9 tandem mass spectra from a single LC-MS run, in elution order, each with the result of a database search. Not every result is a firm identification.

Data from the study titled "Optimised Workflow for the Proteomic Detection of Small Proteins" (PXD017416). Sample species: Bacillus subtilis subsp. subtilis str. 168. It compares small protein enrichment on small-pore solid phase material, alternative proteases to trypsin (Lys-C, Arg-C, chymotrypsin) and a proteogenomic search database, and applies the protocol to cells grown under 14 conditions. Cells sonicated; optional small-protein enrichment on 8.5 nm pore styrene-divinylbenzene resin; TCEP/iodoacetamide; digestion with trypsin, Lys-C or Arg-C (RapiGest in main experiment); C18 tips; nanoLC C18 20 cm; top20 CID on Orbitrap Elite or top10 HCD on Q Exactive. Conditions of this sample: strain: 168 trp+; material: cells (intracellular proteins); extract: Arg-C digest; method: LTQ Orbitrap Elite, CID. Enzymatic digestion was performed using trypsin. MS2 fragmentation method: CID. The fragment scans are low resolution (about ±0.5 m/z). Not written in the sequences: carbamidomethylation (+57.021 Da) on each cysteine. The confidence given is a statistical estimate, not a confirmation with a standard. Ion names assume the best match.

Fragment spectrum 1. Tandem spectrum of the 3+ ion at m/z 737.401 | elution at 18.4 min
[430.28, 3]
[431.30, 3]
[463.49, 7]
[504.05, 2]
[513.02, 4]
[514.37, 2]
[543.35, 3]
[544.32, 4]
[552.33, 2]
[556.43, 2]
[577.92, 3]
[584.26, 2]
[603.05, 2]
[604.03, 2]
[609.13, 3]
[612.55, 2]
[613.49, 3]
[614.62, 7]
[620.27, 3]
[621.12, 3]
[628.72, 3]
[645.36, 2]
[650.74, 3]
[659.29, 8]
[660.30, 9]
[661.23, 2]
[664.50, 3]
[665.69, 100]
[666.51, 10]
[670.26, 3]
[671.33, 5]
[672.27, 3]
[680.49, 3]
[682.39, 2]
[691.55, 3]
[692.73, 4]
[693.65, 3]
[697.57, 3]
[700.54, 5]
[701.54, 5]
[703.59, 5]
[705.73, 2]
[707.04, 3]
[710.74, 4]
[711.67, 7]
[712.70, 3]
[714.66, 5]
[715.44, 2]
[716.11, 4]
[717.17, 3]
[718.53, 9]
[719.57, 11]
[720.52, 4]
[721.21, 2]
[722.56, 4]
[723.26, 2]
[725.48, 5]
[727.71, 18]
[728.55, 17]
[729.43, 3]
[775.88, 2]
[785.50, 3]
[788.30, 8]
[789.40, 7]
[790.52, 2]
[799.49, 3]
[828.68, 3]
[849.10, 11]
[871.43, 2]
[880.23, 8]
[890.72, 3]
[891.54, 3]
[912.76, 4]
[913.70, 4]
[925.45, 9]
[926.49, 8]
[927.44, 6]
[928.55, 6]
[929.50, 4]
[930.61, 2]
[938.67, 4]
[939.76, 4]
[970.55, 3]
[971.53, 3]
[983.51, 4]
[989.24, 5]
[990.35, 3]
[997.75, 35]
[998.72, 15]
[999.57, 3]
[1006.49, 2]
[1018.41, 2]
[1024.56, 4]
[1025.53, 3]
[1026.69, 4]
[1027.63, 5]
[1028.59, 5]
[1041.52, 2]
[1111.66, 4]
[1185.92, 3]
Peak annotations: 430.28 = y4, 544.32 = y5, 659.29 = y6, 788.30 = y7, 925.45 = y8, 1024.56 = y9, 849.10 = y15²⁺, 997.75 = y18²⁺, 665.69 = y18³⁺, 1025.53 = y9 iso1
Proposed peptide: TLGLKKTN[+0.9840]QTVVHEDNAAIR as its M+1 isotope - 55%; or TLGLKKTNQ[+0.9840]TVVHEDNAAIR as its M+1 isotope - 20%; or TLGLKKTNQTVVHEDNAAIR as its M+2 isotope - 10%; or TLGLKKTNQTVVHEDN[+0.9840]AAIR as its M+1 isotope - 5%
From protein: Large ribosomal subunit protein uL30 (rpmD, P19947)

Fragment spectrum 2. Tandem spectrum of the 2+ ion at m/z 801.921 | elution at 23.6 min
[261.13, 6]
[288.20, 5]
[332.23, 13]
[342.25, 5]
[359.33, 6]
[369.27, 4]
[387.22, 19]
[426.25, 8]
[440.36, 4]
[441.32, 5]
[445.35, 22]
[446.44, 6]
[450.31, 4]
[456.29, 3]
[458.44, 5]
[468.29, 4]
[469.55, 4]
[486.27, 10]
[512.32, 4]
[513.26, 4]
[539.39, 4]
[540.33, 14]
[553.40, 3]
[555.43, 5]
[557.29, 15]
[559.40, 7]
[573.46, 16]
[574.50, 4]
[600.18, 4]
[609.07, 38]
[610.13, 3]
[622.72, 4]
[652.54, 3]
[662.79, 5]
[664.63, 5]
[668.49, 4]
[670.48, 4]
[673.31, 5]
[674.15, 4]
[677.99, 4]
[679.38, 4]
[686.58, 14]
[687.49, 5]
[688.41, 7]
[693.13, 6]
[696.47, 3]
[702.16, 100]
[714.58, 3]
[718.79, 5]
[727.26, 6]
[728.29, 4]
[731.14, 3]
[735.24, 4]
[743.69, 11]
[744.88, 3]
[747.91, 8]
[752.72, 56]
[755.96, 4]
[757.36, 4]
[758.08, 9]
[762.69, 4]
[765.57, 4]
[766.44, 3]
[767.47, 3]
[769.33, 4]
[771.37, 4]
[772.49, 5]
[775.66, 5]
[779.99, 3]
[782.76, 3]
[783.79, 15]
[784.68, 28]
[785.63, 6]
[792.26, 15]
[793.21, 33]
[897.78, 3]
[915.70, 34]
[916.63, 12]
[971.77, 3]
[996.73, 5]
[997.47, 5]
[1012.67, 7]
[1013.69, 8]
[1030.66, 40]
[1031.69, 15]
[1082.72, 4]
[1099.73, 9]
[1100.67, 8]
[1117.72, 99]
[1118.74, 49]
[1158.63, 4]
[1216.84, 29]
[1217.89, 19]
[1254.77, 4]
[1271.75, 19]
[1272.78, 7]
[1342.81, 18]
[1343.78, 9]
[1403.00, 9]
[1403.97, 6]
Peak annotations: 332.23 = y4, 445.35 = y5, 686.58 = y7, 915.70 = y9, 1030.66 = y10, 1117.72 = y11, 559.40 = y11²⁺, 1216.84 = y12, 609.07 = y12²⁺, 1403.00 = y14, 702.16 = y14²⁺, 752.72 = y15²⁺, 387.22 = b4, 486.27 = b5, 688.41 = b7, 1158.63 = b11, 1271.75 = b12, 1342.81 = b13, 1099.73 = y11-H2O, 743.69 = y15-H2O²⁺, 369.27 = b4-H2O, 468.29 = b5-H2O, 670.48 = b7-H2O, 1254.77 = b12-NH3, 359.33 = a4, 573.46 = y6 or b6, 793.21 = parent-H2O²⁺, 446.44 = y5 iso1, 687.49 = y7 iso1, 916.63 = y9 iso1, 1031.69 = y10 iso1, 1118.74 = y11 iso1, 1217.89 = y12 iso1, 1272.78 = b12 iso1, 1343.78 = b13 iso1, 1403.97 = y14 iso1
Proposed peptide: VTGEVSDDNLKLAGGK - 99%
Modifications: none
Elemental formula: C67H115N19O26
Theoretical neutral mass: 1601.8261 Da
From protein: Transition state regulatory protein AbrB (abrB, P08874)
Peptide ends: one end was not made by the enzyme

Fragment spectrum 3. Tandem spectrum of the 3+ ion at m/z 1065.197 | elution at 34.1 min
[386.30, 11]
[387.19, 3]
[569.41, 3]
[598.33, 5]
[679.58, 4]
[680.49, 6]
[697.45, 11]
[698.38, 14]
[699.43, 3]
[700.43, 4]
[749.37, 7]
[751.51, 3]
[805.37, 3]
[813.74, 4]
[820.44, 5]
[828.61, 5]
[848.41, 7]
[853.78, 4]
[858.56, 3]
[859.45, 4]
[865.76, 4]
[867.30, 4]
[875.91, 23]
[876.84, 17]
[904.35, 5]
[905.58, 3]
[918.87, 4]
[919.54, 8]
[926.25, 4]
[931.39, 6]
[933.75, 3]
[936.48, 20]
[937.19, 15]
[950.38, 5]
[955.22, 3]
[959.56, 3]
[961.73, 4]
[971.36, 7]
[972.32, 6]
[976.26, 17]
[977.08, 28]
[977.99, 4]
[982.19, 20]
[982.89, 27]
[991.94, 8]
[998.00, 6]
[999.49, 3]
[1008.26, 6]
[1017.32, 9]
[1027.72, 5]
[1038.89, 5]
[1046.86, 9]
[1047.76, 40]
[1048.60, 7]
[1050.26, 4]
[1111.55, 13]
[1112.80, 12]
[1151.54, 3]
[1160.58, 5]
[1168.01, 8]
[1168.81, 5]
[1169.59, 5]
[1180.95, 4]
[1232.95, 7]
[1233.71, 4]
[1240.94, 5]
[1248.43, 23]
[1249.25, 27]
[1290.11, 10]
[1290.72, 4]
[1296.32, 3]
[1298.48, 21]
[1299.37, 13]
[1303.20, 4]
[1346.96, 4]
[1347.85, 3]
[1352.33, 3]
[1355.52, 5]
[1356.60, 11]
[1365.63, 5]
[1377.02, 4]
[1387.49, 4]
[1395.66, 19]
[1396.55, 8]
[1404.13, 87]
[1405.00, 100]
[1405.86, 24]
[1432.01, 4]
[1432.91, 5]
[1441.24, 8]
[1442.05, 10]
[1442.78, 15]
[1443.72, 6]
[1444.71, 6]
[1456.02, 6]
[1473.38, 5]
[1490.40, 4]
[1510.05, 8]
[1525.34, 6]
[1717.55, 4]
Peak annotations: 569.41 = y4, 697.45 = y5, 933.75 = y16²⁺, 1047.76 = y18²⁺, 1111.55 = y19²⁺, 1168.01 = y20²⁺, 1232.95 = y21²⁺, 1298.48 = y22²⁺, 1404.13 = y24²⁺, 386.30 = b3, 598.33 = b5, 858.56 = b7, 1442.78 = b12, 1377.02 = b24²⁺, 1441.24 = b25²⁺, 1510.05 = b26²⁺, 875.91 = y15²⁺ or b23³⁺, 387.19 = b3 iso1, 1443.72 = b12 iso1
Proposed peptide: TFHPDMEIKVEDN[+0.9840]VLTVARPSDQKEHR as its M+1 isotope - 60%; or TFHPDMEIKVEDNVLTVARPSDQ[+0.9840]KEHR as its M+1 isotope - 30%
From protein: Large ribosomal subunit protein uL6 (rplF, P46898)

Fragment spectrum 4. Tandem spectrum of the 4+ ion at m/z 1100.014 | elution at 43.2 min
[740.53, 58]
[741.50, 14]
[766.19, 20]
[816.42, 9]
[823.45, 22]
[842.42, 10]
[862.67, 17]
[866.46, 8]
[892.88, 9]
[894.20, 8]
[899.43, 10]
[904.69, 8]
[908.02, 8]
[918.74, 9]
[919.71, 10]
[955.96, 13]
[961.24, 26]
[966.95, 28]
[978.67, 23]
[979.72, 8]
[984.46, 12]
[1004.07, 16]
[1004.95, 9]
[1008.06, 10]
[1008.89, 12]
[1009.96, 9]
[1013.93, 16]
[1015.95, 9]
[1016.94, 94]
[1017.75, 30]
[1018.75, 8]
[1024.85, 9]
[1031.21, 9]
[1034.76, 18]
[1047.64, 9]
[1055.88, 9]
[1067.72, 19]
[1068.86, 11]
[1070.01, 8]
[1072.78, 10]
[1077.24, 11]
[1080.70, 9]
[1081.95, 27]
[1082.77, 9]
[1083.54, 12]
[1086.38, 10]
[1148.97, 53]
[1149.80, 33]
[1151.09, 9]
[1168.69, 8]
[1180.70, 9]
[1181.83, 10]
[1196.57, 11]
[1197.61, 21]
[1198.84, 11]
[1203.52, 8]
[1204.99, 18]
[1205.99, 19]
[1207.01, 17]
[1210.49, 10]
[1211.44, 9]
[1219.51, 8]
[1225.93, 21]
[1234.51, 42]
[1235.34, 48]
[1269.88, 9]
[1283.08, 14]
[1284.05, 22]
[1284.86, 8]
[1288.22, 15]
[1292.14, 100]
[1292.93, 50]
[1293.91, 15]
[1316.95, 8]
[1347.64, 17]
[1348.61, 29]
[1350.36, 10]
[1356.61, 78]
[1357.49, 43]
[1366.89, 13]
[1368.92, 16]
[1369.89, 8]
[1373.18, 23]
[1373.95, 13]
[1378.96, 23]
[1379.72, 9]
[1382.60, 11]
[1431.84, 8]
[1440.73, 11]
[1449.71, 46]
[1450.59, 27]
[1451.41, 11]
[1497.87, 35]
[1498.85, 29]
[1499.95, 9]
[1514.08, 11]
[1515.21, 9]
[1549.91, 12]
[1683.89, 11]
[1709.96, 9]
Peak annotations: 740.53 = y6, 978.67 = y8, 1180.70 = y10, 1366.89 = y12, 1016.94 = y18²⁺, 1148.97 = y20²⁺, 1234.51 = y22²⁺, 1292.14 = y23²⁺, 1356.61 = y24²⁺, 1449.71 = y25²⁺, 1549.91 = y27²⁺, 866.46 = b8, 1067.72 = b10, 1196.57 = b11, 1368.92 = b13, 1497.87 = b14, 1683.89 = b15, 741.50 = y6 iso1, 979.72 = y8 iso1, 1068.86 = b10 iso1, 1369.89 = b13 iso1, 1498.85 = b14 iso1
Proposed peptide: FLSTSTKTSNETAEWEDGN[+0.9840]TYPVIKVEVSSDTHPFYTGR as its M+2 isotope - 85%
Modifications: deamidation on N19
Elemental formula: C194H288N48O69
Theoretical neutral mass: 4394.0503 Da
From protein: Large ribosomal subunit protein bL31B (rpmE2, O34967)

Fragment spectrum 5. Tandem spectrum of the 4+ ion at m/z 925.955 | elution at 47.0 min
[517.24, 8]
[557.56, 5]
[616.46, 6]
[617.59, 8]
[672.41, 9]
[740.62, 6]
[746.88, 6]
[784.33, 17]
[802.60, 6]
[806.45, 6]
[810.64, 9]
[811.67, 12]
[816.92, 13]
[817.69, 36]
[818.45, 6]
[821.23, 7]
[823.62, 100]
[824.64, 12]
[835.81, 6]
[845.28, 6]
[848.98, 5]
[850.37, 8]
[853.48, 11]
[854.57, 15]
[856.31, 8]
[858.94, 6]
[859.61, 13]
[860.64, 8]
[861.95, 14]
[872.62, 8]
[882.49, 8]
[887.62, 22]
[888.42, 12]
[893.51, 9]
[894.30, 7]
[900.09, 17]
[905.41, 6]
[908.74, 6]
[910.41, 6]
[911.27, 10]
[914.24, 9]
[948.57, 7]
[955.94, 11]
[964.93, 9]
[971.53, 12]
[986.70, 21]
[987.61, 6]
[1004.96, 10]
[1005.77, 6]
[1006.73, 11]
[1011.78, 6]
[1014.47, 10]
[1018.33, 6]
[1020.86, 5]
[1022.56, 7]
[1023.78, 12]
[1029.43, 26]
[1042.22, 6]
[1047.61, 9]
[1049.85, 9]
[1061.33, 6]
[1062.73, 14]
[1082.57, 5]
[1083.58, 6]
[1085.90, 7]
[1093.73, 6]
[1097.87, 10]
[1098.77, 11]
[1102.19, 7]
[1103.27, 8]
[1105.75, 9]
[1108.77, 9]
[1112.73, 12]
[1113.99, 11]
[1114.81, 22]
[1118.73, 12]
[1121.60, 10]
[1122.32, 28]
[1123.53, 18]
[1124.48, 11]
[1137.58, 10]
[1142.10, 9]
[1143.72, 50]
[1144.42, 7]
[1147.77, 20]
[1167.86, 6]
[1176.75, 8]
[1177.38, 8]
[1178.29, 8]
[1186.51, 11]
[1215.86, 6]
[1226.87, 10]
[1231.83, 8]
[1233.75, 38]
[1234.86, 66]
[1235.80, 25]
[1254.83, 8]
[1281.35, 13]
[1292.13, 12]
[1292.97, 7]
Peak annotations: 517.24 = y4, 616.46 = y5, 859.61 = y7, 1022.56 = y8, 1254.83 = y10, 964.93 = y16²⁺, 1014.47 = y17²⁺, 1093.73 = y19²⁺, 1122.32 = y20²⁺, 1234.86 = y22²⁺, 823.62 = y22³⁺, 1292.13 = y23²⁺, 1118.73 = b10, 1233.75 = b11, 617.59 = b11²⁺, 1143.72 = b31³⁺, 817.69 = y22-H2O³⁺, 672.41 = b6-H2O, 860.64 = y7 iso1
Proposed peptide: VYVSLKESVLDPQGSAVQ[+0.9840]HALHSMTYNEVQDVR - 65%; or VYVSLKESVLDPQ[+0.9840]GSAVQHALHSMTYNEVQDVR - 20%
From protein: Phosphoribosylformylglycinamidine synthase subunit PurS (purS, P12049)

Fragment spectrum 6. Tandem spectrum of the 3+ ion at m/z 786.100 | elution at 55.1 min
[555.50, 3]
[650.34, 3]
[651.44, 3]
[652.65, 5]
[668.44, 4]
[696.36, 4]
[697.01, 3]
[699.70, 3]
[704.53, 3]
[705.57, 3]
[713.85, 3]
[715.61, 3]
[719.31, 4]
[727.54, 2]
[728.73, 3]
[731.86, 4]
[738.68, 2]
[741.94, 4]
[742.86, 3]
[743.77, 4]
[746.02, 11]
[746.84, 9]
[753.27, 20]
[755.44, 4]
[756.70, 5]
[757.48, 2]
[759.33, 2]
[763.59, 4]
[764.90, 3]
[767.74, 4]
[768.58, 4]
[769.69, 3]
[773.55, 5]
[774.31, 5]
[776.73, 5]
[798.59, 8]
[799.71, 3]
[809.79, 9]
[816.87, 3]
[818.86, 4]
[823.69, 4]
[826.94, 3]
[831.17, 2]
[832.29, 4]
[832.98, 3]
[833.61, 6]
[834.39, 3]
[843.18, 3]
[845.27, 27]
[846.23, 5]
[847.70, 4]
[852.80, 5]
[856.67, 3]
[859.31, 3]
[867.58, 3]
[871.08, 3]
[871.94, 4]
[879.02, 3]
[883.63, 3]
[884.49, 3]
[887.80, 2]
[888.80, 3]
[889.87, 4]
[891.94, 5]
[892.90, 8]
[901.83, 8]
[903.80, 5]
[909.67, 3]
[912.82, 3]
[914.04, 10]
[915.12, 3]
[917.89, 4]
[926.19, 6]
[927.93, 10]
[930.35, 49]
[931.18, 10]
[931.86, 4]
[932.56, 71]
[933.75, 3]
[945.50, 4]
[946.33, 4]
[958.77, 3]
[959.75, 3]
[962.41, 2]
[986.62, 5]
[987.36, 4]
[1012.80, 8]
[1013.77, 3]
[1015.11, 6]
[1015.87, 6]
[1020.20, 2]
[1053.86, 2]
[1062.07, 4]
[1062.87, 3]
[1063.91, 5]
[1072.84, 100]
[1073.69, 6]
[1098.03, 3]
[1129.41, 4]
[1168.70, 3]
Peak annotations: 809.79 = y15²⁺, 845.27 = y16²⁺, 930.35 = y18²⁺, 1072.84 = y21²⁺, 668.44 = b7, 927.93 = b19²⁺, 753.27 = y14²⁺ or y22³⁺
Proposed peptide: VLN[+0.9840]GLGIAIISTSQGVLTDKEAR - 95%
Modifications: deamidation on N3
Elemental formula: C102H178N28O35
Theoretical neutral mass: 2355.3009 Da
From protein: Small ribosomal subunit protein uS8 (rpsH, P12879)

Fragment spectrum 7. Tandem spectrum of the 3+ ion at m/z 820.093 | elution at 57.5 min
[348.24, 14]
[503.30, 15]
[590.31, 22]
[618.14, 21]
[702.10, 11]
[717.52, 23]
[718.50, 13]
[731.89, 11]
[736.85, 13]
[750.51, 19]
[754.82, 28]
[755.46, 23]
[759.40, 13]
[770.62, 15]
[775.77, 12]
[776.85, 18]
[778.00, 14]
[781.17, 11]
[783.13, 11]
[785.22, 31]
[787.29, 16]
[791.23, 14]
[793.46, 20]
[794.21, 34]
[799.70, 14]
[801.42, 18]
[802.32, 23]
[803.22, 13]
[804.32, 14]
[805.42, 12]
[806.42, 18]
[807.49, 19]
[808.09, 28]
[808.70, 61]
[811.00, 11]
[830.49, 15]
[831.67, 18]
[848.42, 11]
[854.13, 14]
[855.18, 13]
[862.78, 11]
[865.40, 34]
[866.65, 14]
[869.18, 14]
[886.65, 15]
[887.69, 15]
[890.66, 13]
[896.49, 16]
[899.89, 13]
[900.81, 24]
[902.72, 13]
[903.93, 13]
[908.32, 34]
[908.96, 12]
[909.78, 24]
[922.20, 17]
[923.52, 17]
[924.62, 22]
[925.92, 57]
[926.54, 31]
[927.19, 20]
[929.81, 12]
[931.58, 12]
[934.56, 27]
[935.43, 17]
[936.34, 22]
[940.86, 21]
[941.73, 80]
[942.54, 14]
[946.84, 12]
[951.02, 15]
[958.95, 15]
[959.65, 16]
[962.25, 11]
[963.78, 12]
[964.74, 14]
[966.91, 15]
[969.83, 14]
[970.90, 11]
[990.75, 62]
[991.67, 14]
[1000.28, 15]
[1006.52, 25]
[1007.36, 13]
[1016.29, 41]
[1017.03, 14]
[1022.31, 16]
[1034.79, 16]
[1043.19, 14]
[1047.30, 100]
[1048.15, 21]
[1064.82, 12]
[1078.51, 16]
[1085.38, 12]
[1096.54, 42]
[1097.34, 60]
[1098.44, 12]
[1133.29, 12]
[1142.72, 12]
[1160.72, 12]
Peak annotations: 787.29 = y7, 869.18 = y15²⁺, 925.92 = y16²⁺, 990.75 = y17²⁺, 1047.30 = y18²⁺, 1096.54 = y19²⁺, 1043.19 = b18²⁺, 1078.51 = b19²⁺, 1142.72 = b20²⁺
Proposed peptide: Q[+0.9840]HVLENLDFYLGQLAENVAKR - 70%; or QHVLENLDFYLGQLAENVAKR as its M+1 isotope - 10%

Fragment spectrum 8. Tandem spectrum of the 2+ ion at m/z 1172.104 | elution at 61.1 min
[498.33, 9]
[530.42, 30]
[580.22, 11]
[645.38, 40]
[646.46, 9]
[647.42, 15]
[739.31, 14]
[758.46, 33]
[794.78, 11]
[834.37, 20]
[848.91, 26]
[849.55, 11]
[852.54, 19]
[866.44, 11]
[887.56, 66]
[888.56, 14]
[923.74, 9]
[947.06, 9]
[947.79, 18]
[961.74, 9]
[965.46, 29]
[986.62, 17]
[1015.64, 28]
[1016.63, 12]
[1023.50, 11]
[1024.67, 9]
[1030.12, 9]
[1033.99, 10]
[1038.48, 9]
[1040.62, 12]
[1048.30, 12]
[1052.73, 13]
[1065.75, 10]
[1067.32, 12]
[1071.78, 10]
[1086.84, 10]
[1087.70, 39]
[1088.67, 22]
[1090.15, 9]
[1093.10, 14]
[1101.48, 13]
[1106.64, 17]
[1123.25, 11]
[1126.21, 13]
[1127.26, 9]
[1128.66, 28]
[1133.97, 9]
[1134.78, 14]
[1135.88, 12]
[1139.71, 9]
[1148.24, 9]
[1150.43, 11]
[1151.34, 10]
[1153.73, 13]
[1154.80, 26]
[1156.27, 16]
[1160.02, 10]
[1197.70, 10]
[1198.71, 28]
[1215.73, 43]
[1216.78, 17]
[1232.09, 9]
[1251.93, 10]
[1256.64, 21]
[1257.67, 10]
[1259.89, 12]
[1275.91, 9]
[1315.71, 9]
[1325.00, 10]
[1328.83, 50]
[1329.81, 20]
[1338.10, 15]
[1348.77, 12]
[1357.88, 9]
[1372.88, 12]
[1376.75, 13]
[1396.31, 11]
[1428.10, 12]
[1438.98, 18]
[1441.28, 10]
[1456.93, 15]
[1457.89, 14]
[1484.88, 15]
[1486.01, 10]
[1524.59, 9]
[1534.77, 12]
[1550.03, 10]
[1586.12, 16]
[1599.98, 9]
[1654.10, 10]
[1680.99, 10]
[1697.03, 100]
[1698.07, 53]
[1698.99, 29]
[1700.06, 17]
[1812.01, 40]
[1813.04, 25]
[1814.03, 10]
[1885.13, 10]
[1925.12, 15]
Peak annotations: 530.42 = y6, 645.38 = y7, 758.46 = y8, 887.56 = y9, 986.62 = y10, 1087.70 = y11, 1215.73 = y12, 1328.83 = y13, 1484.88 = y15, 1599.98 = y16, 1697.03 = y17, 1812.01 = y18, 1925.12 = y19, 647.42 = b6, 1015.64 = b10, 1128.66 = b11, 1357.88 = b13, 1456.93 = b14, 1885.13 = b18, 1197.70 = y12-H2O, 1198.71 = y12-NH3, 1680.99 = b16-H2O, 646.46 = y7 iso1, 1016.63 = b10 iso1, 1088.67 = y11 iso1, 1216.78 = y12 iso1, 1329.81 = y13 iso1, 1457.89 = b14 iso1, 1486.01 = y15 iso1, 1698.07 = y17 iso1, 1813.04 = y18 iso1
Proposed peptide: GTFIIDPDGVIQTVEIN[+0.9840]AGGIGR - 99%
Modifications: deamidation on N17
Elemental formula: C103H167N27O35
Theoretical neutral mass: 2342.2118 Da
From protein: Alkyl hydroperoxide reductase C (ahpC, P80239)

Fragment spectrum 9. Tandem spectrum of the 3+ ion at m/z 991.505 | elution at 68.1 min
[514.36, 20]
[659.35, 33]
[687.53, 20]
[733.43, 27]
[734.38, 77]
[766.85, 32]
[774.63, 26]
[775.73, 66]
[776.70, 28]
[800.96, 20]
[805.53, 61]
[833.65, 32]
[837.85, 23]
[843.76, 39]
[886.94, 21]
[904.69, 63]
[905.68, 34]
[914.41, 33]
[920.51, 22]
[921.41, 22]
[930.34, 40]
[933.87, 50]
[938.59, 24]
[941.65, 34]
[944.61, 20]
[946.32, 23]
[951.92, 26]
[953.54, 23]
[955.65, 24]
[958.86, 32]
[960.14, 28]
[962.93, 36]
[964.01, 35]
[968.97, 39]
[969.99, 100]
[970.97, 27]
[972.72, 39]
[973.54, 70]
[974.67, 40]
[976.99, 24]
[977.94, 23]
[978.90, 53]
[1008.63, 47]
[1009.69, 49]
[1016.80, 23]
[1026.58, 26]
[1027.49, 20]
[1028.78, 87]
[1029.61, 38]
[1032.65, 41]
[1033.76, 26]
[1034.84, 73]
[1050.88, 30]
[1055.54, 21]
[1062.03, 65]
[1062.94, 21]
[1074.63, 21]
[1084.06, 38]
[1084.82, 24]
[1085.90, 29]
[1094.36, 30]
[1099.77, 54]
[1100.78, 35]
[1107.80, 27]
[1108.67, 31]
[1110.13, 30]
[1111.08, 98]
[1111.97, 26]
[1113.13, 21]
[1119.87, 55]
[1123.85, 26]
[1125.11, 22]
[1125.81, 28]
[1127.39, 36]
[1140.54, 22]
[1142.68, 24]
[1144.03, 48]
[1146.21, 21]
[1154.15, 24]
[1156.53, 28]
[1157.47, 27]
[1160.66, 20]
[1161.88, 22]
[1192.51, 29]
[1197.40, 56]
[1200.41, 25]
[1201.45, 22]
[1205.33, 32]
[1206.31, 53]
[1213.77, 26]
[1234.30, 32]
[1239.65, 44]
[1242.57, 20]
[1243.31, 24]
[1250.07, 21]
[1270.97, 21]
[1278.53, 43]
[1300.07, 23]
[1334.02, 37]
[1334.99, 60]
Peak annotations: 734.38 = y6, 805.53 = y7, 904.69 = y8, 1032.65 = y10, 837.85 = y16²⁺, 1243.31 = b25²⁺, 953.54 = b10-H2O or y27³⁺, 905.68 = y8 iso1, 1033.76 = y10 iso1
Proposed peptide: GGVIMDVIN[+0.9840]AEQAKIAEEAGAVAVM[+15.9949]ALER - 30%; or GGVIMDVINAEQAKIAEEAGAVAVM[+15.9949]ALER as its M+1 isotope - 15%